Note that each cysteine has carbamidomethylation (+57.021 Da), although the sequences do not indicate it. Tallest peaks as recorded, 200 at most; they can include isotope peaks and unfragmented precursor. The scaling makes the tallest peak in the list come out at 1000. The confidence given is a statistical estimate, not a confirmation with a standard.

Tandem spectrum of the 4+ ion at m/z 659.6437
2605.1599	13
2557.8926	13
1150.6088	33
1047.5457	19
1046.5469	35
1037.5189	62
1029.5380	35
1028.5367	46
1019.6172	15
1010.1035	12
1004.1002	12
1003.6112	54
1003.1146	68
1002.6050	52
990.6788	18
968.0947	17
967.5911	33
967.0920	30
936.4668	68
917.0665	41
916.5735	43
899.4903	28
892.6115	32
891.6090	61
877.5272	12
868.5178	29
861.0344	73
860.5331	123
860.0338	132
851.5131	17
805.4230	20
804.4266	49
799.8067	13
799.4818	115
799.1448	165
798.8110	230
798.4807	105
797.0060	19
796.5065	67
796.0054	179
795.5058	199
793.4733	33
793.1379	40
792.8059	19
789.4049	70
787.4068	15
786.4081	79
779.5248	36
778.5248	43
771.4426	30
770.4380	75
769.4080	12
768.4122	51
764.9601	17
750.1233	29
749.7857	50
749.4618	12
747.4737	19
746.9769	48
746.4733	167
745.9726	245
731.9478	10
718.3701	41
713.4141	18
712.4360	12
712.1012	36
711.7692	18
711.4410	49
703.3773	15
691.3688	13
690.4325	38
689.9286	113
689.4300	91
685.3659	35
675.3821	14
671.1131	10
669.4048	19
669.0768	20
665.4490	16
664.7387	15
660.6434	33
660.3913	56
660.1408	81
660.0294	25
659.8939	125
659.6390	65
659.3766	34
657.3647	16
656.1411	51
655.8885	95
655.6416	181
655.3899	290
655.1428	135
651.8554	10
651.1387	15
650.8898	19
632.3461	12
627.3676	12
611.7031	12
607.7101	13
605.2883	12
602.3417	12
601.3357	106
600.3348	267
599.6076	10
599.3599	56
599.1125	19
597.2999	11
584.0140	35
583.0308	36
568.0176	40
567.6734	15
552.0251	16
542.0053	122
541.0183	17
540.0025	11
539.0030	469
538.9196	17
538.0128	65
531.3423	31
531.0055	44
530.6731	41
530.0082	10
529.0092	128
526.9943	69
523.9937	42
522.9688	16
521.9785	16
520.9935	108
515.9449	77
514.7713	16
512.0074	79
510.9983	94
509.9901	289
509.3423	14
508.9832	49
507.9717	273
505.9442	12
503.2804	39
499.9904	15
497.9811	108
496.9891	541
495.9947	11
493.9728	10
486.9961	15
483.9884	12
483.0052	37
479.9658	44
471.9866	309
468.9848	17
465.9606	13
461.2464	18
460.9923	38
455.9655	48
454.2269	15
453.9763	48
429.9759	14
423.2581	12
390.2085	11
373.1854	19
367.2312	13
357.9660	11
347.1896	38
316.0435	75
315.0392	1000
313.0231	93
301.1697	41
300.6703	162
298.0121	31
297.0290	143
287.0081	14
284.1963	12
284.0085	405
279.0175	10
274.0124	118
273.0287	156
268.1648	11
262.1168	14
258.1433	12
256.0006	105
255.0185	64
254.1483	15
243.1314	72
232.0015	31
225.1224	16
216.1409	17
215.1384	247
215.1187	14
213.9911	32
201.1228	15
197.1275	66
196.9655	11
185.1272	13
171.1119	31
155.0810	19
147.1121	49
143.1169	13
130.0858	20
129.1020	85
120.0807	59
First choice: EIFNKATLEVILRPKIGLPGVAEK
ID confidence: firm
Modifications: none | Error: -0.6 ppm | Matched intensity: 44% | From protein: Exosome complex component RRP46 (EXOSC5, Q9NQT4) | Location: 69-92
Matched peaks:
- y1+, 147.11
- y3+, 347.19
- y5+, 503.28
- y6+, 600.33
- y6++, 300.67
- y7+, 713.41
- y8+, 770.44
- y13++, 689.43
- y14++, 745.97
- y15++, 795.51
- y15+++, 530.67
- y16++, 860.03
- y17++, 916.57
- y18++, 967.09
- y19++, 1002.61
- y20+++, 711.44
- y21+++, 749.46
- y22+++, 798.48
- y22++++, 599.11
- b2+, 243.13
- b6+, 703.38
- b7+, 804.43
- b9+, 1046.55
- y1-H2O+, 129.10
- y1-NH3+, 130.09
- y2-H2O+, 258.14
- y4-NH3++, 215.12
- y16-NH3++, 851.51
- b2-H2O+, 225.12
- b6-H2O+, 685.37
- b7-H2O+, 786.41
- b8-H2O+, 899.49
- b9-H2O+, 1028.54
- b9-H2O++, 514.77
- b18-NH3++, 1010.10
- a2+, 215.14
- a6+, 675.38
- prec-H2O++++, 655.14
- prec-NH3++++, 655.39
- prec++++, 659.64
- int. PGV, 254.15
- int. GLP, 268.16
- int. IGL, 284.20
- int. LPGV, 367.23
- int. PGVAE, 454.23
- int. FNKA, 461.25
- int. PKIGL, 509.34
- imm F, 120.08
- a2+ M+1, 216.14
- y6++ M+1, 301.17
- y15+++ M+1, 531.01
- y15+++ M+2, 531.34
- y6+ M+1, 601.34
- y6+ M+2, 602.34
- prec-NH3++++ M+1, 655.64
- prec-NH3++++ M+2, 655.89
- prec-NH3++++ M+3, 656.14
- prec++++ M+1, 659.89
- prec++++ M+2, 660.14
- prec++++ M+3, 660.39
- y13++ M+1, 689.93
- y13++ M+2, 690.43
- y20+++ M+1, 711.77
- y20+++ M+2, 712.10
- y20+++ M+3, 712.44
- y14++ M+1, 746.47
- y14++ M+2, 746.98
- y14++ M+3, 747.47
- y8+ M+1, 771.44
- b7-H2O+ M+1, 787.41
- y15++ M+1, 796.01
- y15++ M+2, 796.51
- y15++ M+3, 797.01
- y22+++ M+1, 798.81
- y22+++ M+2, 799.14
- y22+++ M+3, 799.48
- b7+ M+1, 805.42
- y16++ M+1, 860.53
- y16++ M+2, 861.03
- y18++ M+1, 967.59
- y18++ M+2, 968.09
- y19++ M+1, 1003.11
- y19++ M+2, 1003.61
- b9-H2O+ M+1, 1029.54
- b9+ M+1, 1047.55

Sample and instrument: Sampled organism(s): Homo sapiens. Peptides were generated by digestion with trypsin. Peptides were fragmented with HCD.